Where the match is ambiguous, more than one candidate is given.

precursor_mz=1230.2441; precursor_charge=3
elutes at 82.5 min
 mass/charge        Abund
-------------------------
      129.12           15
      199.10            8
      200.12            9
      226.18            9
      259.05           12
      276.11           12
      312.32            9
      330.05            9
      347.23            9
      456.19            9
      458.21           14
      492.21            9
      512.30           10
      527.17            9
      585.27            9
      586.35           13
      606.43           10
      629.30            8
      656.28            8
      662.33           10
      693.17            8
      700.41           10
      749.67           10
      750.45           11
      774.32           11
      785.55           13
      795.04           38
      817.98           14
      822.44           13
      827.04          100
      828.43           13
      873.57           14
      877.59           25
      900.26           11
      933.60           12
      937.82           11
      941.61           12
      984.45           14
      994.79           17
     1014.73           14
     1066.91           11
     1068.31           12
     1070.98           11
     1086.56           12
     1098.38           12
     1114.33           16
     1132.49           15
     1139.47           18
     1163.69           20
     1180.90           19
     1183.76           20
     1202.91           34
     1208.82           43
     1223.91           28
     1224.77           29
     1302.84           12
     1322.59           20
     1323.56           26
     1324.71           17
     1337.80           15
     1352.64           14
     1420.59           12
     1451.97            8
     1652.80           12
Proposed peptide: EEAQSLEDLAGFKELFQTPGPSEESM(ox)TDEKTTK (0.90)
Molecular formula: C157H246N38O62S
Monoisotopic mass: 3687.6985 Da
Mass error: +3.2 ppm
Backbone bonds with an ion: 13 of 32
Organism: Homo sapiens
Neutral mass: 3687.710 Da
Explained peaks: y1-H2O 129.12; b2 259.05; b3 330.05; b4 458.21; b5-H2O 527.17; y5 606.43; b14 2+ 774.32; y7 822.44; y15 2+ 827.04; y16 2+ 877.59; y17 2+ 941.61; b10 1086.56; b30 3+ 1114.33; y24 2+ 1337.80; y26 2+ 1451.97; y15 1652.80

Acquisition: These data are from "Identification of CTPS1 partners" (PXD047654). The sample derives from Homo sapiens. Sample conditions: strain: HEK293T; material: cells; extract: GFP-Trap immunoprecipitate, on-bead tryptic digest. Proteolysis was carried out with trypsin. Instrument: Orbitrap Fusion (fragmentation by HCD). Fragment masses are of low resolution, good to about 0.5 m/z.